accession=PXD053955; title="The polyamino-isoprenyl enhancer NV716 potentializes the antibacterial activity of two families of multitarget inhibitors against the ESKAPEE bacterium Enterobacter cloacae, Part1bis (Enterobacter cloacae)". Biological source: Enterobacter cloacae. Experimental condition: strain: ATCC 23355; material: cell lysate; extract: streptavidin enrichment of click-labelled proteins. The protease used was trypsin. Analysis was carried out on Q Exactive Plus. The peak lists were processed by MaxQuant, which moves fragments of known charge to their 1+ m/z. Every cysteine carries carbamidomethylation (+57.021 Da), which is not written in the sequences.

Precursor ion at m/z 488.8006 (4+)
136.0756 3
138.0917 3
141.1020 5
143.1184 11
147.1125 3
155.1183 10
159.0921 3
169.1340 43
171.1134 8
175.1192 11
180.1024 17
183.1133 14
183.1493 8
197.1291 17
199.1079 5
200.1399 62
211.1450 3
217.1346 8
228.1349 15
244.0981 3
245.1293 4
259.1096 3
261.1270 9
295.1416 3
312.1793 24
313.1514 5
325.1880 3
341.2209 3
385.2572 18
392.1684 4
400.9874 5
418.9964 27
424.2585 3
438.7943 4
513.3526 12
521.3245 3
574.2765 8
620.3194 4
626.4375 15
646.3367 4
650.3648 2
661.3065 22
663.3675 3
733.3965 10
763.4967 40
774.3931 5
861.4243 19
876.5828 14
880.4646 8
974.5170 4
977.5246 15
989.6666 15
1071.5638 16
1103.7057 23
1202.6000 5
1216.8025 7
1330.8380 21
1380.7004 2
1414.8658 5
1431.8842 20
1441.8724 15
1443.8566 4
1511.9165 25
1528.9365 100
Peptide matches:
1) NLPVPTNLNLIHLKPLR	99%
Mass error: +0.1 ppm; Share of listed intensity explained: 63%; Backbone bonds with an ion: 14 of 16; Order not shown by the fragments: N1-L2, P15-L16
What each peak is: 1528.9365 is y13, 200.1399 is a2, 169.1340 is int. PV-CO, 763.4967 is y6, 1511.9165 is y13-NH3, 1103.7057 is y9, 1330.8380 is y11, 1431.8842 is y12, 385.2572 is y3, 197.1291 is int. PV, 228.1349 is b2, 989.6666 is y8, 626.4375 is y5, 876.5828 is y7, 513.3526 is y4, 175.1192 is y1, 183.1493 is int. LP-CO, 171.1134 is int. PT-CO, 1216.8025 is y10, 1414.8658 is y12-NH3, 313.1514 is int. PTN, 199.1079 is int. PT, 438.7943 is y7^2+, 211.1450 is int. LP, 325.1880 is b3, 295.1416 is int. PTN-H2O, 341.2209 is int. LNL, 424.2585 is b4